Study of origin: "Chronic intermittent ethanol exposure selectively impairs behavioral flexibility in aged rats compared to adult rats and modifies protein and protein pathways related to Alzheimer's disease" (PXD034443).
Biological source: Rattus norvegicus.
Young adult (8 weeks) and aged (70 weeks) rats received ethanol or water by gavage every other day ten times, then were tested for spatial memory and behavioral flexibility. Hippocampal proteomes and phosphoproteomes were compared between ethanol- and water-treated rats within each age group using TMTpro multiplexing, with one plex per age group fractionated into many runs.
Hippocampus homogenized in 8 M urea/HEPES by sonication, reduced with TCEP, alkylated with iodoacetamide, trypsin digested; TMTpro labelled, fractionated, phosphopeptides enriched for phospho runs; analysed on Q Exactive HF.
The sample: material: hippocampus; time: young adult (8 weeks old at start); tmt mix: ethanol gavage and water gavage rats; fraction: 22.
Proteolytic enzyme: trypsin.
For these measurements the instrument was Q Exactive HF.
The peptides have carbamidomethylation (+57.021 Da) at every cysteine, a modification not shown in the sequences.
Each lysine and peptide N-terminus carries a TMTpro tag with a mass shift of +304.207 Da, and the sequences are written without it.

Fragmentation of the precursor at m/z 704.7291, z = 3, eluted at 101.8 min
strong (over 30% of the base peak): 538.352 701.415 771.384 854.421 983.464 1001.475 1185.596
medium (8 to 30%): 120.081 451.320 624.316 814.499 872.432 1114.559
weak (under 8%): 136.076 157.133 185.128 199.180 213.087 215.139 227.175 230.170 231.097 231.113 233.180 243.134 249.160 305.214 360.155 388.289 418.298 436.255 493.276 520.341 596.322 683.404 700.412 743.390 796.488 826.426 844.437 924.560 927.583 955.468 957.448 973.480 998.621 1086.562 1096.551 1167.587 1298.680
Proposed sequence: MGMFTELAILYSK
Assignment confidence: high, 99%
Monoisotopic mass: 2111.1656 Da | Taxon: Rattus norvegicus | Measured neutral mass: 2111.165 Da
Peaks accounted for: {"451.320": "y1", "538.352": "y2", "701.415": "y3", "814.499": "y4", "927.583": "y5", "998.621": "y6", "436.255": "b1", "493.276": "b2", "624.316": "b3", "771.384": "b4", "872.432": "b5", "1001.475": "b6", "1114.559": "b7", "1185.596": "b8", "1298.680": "b9", "520.341": "y2-18", "683.404": "y3-18", "796.488": "y4-18", "854.421": "b5-18", "983.464": "b6-18", "1096.551": "b7-18", "1167.587": "b8-18", "596.322": "a3", "743.390": "a4", "844.437": "a5", "973.480": "a6", "1086.562": "a7", "157.133": "internal LA-28", "185.128": "internal LA", "199.180": "internal IL-28", "213.087": "internal TE-18", "215.139": "internal EL-28", "227.175": "internal IL", "231.097": "internal TE", "243.134": "internal EL", "120.081": "imm. F", "136.076": "imm. Y", "305.214": "intact tag"}